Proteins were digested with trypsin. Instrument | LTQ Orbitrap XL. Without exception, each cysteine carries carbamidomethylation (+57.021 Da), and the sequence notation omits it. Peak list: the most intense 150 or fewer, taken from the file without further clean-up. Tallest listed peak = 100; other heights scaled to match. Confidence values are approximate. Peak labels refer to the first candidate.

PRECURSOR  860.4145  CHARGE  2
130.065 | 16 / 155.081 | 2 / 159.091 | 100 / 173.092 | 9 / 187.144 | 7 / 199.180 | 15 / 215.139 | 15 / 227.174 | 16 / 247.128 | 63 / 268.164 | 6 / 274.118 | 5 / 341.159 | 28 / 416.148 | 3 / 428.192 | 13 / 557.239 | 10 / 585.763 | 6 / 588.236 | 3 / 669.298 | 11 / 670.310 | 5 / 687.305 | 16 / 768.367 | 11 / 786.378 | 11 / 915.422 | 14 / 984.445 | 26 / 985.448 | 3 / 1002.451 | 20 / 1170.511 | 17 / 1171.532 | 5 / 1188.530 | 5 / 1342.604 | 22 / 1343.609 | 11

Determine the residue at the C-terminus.
Aspartate, D.

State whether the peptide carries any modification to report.
No, none.

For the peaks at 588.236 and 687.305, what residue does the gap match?
The gap comes to 99.069. The residue that fits is valine (V), residue mass 99.068.

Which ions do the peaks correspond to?
155.081 b2-18, 159.091 imm(W), 173.092 b2, 187.144 int(TL-28), 199.180 int(LL-28), 215.139 int(TL), 227.174 int(LL), 247.128 y2, 274.118 int(SW), 341.159 b3-18, 588.236 b6, 669.298 b7-18, 687.305 b7, 768.367 b8-18, 786.378 b8, 915.422 b9, 984.445 b10-18, 985.448 b10-18+i, 1002.451 b10, 1170.511 b11-18, 1188.530 b11, 1342.604 b13-18, 1343.609 b13-18+i

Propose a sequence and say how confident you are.
- ATWGGDVVESWATLLD [99%]

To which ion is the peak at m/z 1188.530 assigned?
m/z 1188.530 is due to b11, that is, the first 11 residues (ATWGGDVVESW), charge 1+.

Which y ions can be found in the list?
y2.

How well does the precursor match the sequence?
Calculation gives m/z 860.4149, hence an error of -0.4 ppm.